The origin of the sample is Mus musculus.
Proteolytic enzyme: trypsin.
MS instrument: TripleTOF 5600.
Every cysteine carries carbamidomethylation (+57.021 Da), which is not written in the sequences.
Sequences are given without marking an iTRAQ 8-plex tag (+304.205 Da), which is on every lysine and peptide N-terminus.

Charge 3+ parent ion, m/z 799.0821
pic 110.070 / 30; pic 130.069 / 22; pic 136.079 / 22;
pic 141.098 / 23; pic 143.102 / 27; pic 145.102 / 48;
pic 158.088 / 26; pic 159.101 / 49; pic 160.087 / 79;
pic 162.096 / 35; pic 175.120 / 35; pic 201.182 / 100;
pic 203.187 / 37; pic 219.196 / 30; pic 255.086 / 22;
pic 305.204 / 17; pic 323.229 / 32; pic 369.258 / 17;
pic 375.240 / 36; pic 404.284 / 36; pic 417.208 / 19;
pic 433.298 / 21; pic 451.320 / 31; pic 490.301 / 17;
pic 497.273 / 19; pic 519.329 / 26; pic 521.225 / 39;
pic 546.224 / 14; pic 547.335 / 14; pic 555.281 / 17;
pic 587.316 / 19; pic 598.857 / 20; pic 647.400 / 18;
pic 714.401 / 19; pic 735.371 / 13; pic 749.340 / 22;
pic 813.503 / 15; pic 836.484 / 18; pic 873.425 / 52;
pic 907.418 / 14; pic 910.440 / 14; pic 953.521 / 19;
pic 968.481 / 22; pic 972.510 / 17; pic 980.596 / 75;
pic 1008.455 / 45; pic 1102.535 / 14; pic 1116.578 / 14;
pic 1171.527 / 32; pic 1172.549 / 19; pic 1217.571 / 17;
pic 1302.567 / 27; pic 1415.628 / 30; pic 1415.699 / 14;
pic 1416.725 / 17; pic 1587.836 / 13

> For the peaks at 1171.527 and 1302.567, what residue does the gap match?
It works out to 131.040, which fits methionine (M) (residue mass 131.040).

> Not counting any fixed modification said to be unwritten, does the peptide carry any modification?
Negative.

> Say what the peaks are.
m/z 175.12: y1
m/z 369.26: b1²⁺
m/z 433.30: b3²⁺
m/z 521.23: y3
m/z 547.34: b5²⁺
m/z 749.34: y5
m/z 907.42: y7
m/z 980.60: b4
m/z 1008.46: y8
m/z 1102.54: b14-NH3²⁺
m/z 1171.53: y9
m/z 1302.57: y10
m/z 1415.63: y11

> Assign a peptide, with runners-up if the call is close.
1. KGADIMYTGTLDCWR	very high, 99%

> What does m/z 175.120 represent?
m/z 175.120: y1, the last residue (R), charge 1+.